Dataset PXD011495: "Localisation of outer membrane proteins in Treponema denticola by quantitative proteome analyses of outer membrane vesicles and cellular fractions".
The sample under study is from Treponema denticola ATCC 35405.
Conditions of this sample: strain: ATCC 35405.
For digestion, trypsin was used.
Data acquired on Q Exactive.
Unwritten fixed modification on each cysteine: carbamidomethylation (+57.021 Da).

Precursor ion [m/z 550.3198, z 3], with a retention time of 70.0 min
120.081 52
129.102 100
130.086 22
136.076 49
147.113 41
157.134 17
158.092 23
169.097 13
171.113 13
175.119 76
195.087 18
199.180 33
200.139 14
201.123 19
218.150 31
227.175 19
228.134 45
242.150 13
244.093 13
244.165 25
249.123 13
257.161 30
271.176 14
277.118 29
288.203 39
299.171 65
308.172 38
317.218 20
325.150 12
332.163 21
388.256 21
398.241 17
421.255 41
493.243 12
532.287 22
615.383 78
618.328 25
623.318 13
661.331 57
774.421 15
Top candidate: YKAM[Oxidation]LLNAIGGIAVAK
Conf.: 90%
Lower-ranked matches: none
PTMs: oxidation on M4
Chemical formula: C75H129N19O20S
Share of listed intensity explained: 45%
Bond coverage: 6 of 15
Taxon: Treponema denticola
Peak labels:
120.081 52 ?
129.102 100 y1-18
130.086 22 y1-17
136.076 49 immonium Y
147.113 41 y1
157.134 17 ?
158.092 23 ?
169.097 13 ?
171.113 13 ?
175.119 76 ?
195.087 18 ?
199.180 33 ?
200.139 14 y2-18
201.123 19 y2-17
218.150 31 y2
227.175 19 ?
228.134 45 IGG internal
242.150 13 AIG internal
244.093 13 ?
244.165 25 ?
249.123 13 ?
257.161 30 ?
271.176 14 ?
277.118 29 ?
288.203 39 ?
299.171 65 LNA internal
308.172 38 ?
317.218 20 y3
325.150 12 ?
332.163 21 AM[Oxidation]L internal
388.256 21 y4
398.241 17 ?
421.255 41 ?
493.243 12 ?
532.287 22 ?
615.383 78 y7
618.328 25 ?
623.318 13 b5
661.331 57 ?
774.421 15 ?